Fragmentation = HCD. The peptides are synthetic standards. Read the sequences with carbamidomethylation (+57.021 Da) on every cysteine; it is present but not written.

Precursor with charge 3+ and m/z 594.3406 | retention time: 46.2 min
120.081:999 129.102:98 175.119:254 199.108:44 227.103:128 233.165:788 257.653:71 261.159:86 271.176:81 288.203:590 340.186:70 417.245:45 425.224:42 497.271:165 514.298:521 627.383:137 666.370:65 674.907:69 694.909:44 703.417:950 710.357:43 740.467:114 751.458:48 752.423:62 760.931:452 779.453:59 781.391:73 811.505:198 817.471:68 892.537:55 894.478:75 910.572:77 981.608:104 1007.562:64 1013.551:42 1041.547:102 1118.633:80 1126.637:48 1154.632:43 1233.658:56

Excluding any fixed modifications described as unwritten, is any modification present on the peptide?
The answer is no.

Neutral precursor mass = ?
From (m/z − 1.00728) × 3 we get 1780.000 Da.

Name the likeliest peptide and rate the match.
  FIDGPNRAVALLPELR (0.99)

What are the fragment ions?
120.081 immonium F, 175.119 y1, 199.108 internal PE-28, 227.103 internal PE, 233.165 a2, 257.653 y4^2, 261.159 b2, 271.176 y2-17, 288.203 y2, 340.186 internal LPE, 417.245 y3, 425.224 internal GPNR, 497.271 y4-17, 514.298 y4, 627.383 y5, 674.907 y12^2, 694.909 y13-17^2, 703.417 y13^2, 740.467 y6, 752.423 y14-17^2, 760.931 y14^2, 811.505 y7, 817.471 y15^2, 910.572 y8, 981.608 y9, 1013.551 a10, 1041.547 b10, 1126.637 a11, 1154.632 b11

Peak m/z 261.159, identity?
The ion observed at m/z 261.159 is b2. It represents the first 2 residues (FI), charge 1+.